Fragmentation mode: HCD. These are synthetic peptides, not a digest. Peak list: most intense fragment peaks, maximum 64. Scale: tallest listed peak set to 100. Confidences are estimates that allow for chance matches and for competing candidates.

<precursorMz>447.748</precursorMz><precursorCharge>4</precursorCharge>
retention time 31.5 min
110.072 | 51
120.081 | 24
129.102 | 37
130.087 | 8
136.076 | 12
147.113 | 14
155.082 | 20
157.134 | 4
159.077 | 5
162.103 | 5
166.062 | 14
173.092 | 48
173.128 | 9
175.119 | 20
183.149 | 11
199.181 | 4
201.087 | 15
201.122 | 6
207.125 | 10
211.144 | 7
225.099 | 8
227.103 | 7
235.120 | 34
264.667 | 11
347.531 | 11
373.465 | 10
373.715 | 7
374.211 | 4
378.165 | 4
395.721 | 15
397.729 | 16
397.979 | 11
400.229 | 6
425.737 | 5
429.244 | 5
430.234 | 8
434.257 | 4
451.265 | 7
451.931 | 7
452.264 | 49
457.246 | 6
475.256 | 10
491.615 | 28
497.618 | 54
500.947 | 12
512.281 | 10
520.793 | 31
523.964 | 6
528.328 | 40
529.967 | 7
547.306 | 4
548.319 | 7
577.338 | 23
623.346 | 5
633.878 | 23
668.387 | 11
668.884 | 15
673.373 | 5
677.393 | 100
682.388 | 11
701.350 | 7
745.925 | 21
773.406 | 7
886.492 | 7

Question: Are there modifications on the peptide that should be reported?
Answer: Yes, specifically carbamidomethylation on C13.

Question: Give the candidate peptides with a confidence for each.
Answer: AEPHSLLHLSRLC[+57.0215]VR
Assignment confidence: 99%

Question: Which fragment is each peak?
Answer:
ion	m/z
y1	175.119
y4	547.306
y6^2	395.721
y7^2	452.264
y8^2	520.793
y8^3	347.531
y9^2	577.338
y10^2	633.878
y11^2	677.393
y11^3	451.931
y12^2	745.925
y12^3	497.618
y12^4	373.465
y13^3	529.967
y13^4	397.729
b2	201.087
y6-NH3	773.406
y7-NH3	886.492
y8-NH3^2	512.281
y11-H2O^2	668.387
b12-H2O^2	668.884
a2	173.092
internal-SL-CO	173.128
internal-SL	201.122
internal-PH-CO	207.125
internal-HS	225.099
internal-EP	227.103
internal-PH	235.120
internal-HSLL	451.265
internal-PHSLL	548.319
immonium H	110.072
y12^4 M+1	373.715
y13^4 M+1	397.979